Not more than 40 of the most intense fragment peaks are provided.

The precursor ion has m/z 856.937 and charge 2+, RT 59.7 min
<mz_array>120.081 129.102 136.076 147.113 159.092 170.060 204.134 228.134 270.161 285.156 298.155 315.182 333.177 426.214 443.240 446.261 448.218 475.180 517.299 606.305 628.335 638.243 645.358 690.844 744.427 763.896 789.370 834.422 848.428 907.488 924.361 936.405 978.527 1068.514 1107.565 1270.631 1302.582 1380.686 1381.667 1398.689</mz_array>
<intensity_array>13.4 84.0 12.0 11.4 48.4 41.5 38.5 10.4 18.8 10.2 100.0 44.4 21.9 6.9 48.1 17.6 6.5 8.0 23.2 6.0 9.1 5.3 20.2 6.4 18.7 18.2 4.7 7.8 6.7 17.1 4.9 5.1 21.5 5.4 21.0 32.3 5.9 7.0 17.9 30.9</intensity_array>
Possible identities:
#1 WKQYEAYVQALEGK - 0.99
PTMs: none
Elemental formula: C80H117N19O23
Calculated mass: 1711.8570 Da
Explained intensity: 83%
Cleavages seen: 13 of 13
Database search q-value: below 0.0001
Source protein: Pre-mRNA-splicing regulator WTAP (Wtap, Q9ER69)
Protein positions: 30-43
Species: Mus musculus
Precursor neutral mass: 1711.859 Da
Annotation:
y1-H2O 129.102
imm(Y) 136.076
y1 147.113
imm(W) 159.092
y2 204.134
internal VQ 228.134
b2-NH3 298.155
b2 315.182
y3 333.177
b3-NH3 426.214
b3 443.240
y4 446.261
y5 517.299
b4 606.305
y6-NH3 628.335
y6 645.358
y7 744.427
y13++ 763.896
p-NH3++ 848.428
y8 907.488
y9 978.527
b8 1068.514
y10 1107.565
y11 1270.631
b11 1380.686
y12-NH3 1381.667
y12 1398.689

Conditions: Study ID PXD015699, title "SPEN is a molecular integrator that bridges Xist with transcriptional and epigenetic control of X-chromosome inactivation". Source organism: Mus musculus. Conditions of this sample: material: nuclear extract; extract: GFP-trap immunoprecipitate. Digest: trypsin. Data were collected with HCD fragmentation on Q Exactive HF-X.